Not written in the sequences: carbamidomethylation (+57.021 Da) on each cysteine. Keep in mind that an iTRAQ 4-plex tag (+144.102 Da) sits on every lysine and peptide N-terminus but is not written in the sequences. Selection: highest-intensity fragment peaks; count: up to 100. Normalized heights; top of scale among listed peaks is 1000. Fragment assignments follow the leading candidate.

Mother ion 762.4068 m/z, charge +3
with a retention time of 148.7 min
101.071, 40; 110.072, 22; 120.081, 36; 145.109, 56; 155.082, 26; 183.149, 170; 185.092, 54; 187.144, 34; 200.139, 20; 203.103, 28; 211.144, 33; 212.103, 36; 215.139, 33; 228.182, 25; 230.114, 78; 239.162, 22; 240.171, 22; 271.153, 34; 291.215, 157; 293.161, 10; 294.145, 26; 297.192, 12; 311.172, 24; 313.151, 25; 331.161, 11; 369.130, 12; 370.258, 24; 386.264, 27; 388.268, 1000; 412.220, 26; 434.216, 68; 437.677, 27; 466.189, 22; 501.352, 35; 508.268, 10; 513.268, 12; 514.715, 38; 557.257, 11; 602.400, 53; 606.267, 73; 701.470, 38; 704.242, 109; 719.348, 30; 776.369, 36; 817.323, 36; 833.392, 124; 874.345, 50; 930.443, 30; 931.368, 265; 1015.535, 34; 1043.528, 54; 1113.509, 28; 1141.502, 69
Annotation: y_1 +K (291.215), y_2 +P (388.268), y_3 +I (501.352), y_4 +T (602.400), y_5 +V (701.470), b_2 +GS(+79.97) (369.130), b_5 +YGD (704.242), b_6 +L (817.323), b_7 +G (874.345), b_8 +G (931.368), b_10 +PI (1141.502), y_2-H2O (370.258), b_2-H3PO4 (271.153), b_3-H3PO4 (434.216), b_5-H3PO4 (606.267), b_6-H3PO4 (719.348), b_7-H3PO4 (776.369), b_8-H3PO4 (833.392), b_9-H3PO4 (930.443), b_10-H3PO4 (1043.528), a_10 (1113.509), int. GP (155.082), int. PI-CO (183.149), int. TT-H2O (185.092), int. IT-CO (187.144), int. TT (203.103), int. PI (211.144), int. GGP (212.103), int. IT (215.139), int. TQ (230.114), int. TTQ-H2O (313.151), int. TTQ (331.161), Imm-Q (101.071), cleaved tag (145.109)
Peptide candidates:
* GS(+79.97)YGDLGGPIITTQVTIPK 99%
Modified residues: phosphorylation on S2; Molecular formula: C94[13C]6H166N23[15N]2O33P; Share of listed intensity explained: 87%; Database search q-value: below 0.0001; Taxon: Mus musculus; Measured neutral mass: 2284.199 Da; Order taken from the database: G1-S2, Y3-D5, P9-I10, I11-Q14

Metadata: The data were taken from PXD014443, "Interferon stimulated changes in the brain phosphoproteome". Biological source: Mus musculus. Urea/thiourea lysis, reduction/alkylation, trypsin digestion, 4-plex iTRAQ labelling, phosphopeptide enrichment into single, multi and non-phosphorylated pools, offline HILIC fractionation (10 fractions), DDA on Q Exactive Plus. The proteins had been digested by trypsin.